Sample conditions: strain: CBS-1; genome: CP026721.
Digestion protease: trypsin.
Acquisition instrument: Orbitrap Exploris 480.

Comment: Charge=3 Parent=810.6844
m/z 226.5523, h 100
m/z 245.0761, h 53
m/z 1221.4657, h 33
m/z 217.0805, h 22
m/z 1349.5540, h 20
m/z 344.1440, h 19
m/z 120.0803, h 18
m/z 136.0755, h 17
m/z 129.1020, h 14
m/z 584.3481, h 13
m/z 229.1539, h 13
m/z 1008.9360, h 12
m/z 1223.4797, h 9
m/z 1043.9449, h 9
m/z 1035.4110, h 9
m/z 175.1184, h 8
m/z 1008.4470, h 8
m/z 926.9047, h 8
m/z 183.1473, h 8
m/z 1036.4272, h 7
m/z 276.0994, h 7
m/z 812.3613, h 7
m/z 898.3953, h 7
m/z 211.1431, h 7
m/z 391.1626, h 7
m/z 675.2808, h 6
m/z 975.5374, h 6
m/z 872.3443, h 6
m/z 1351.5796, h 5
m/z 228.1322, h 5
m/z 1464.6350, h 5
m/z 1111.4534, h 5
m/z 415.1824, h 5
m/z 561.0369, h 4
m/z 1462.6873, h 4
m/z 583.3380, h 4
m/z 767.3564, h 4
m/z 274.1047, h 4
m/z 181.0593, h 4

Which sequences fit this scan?
DEVAYGFDALKGEYC(+57.02)NMYER
Estimated confidence: secure

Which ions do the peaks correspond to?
{"175.1184": "y1+", "872.3443": "y6+", "1035.4110": "y7+", "1221.4657": "y9+", "1349.5540": "y10+", "675.2808": "y10++", "767.3564": "y12++", "898.3953": "y14++", "926.9047": "y15++", "1008.4470": "y16++", "1043.9449": "y17++", "245.0761": "b2+", "344.1440": "b3+", "415.1824": "b4+", "217.0805": "a2+", "391.1626": "GFDA internal", "120.0803": "immonium F", "136.0755": "immonium Y"}

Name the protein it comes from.
Chaperonin GroEL (groL, A0ABX5QTC8), residues 472 to 491.